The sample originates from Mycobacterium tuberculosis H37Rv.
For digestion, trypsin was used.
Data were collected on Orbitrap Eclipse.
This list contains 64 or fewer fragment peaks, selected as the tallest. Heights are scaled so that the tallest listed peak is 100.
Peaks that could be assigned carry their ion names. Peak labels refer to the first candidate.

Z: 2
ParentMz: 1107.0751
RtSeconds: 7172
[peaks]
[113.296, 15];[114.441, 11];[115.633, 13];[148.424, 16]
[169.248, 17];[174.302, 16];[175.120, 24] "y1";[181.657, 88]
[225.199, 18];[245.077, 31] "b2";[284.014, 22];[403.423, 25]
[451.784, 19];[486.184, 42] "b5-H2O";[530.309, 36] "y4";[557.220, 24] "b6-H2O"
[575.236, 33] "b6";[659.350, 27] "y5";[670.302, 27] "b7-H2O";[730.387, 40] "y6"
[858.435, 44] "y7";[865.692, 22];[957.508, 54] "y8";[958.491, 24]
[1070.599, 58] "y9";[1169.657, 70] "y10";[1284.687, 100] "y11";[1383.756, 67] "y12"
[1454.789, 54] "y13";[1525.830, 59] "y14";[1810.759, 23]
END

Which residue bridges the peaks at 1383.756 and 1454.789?
Taking the difference yields 71.033, in agreement with alanine (A), residue mass 71.037.

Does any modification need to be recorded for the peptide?
Negative.

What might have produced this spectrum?
DETSAALAAVDVLVQAELQNR
Confidence: 99%

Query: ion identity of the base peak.
Ion y11 is the peak at m/z 1284.687: the last 11 residues (DVLVQAELQNR), charge 1+.

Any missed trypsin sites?
None.

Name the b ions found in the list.
b2 and b6.